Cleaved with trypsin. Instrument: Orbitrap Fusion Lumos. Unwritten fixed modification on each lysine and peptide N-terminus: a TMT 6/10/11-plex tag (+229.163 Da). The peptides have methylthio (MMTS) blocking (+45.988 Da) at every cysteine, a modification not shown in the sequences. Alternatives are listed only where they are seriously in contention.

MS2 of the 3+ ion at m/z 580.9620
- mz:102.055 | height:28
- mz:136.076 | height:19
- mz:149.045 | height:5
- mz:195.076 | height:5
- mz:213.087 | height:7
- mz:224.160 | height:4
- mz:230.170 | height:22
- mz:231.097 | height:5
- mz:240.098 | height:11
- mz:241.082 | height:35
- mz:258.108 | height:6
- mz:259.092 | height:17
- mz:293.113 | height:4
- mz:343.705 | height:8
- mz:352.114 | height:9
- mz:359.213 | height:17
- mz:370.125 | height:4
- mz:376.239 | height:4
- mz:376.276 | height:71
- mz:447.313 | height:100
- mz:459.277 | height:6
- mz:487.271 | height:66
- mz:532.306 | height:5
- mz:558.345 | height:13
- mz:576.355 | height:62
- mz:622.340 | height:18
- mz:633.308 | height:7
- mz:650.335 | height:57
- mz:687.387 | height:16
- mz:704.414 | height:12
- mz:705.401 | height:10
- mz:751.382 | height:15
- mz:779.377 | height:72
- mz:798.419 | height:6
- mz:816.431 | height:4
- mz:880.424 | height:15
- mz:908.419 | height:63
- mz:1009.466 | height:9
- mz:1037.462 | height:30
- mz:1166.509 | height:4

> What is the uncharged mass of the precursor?
Neutral mass: 1739.864 Da; formula: (m/z − 1.00728) × 3.

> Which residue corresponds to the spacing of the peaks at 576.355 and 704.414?
Gap of 128.059 observed, consistent with residue mass 128.059 for glutamine (Q).

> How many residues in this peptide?
10 residues in total.

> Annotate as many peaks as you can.
y1 +K 376.276
y2 +A 447.313
y2²⁺ 224.160
y3 +E 576.355
y4 +Q 704.414
b1 +E 359.213
b2 +Q 487.271
b3 +Y 650.335
b4 +E 779.377
b5 +E 908.419
b6 +E 1037.462
y3-H2O 558.345
y4-NH3 687.387
y4-H2O²⁺ 343.705
y5-NH3 816.431
b3-NH3 633.308
a2 459.277
a3 622.340
a4 751.382
a5 880.424
a6 1009.466
EE-CO internal 231.097
EQ-H2O internal 240.098
EE-H2O internal 241.082
EQ internal 258.108
EE internal 259.092
YE internal 293.113
imm(E) 102.055
imm(Y) 136.076
cleaved tag 230.170

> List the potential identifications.
EQYEEEQEAK
Estimated probability: 99%

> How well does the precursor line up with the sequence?
The mass error is +1.3 ppm, as the calculated m/z is 580.9613.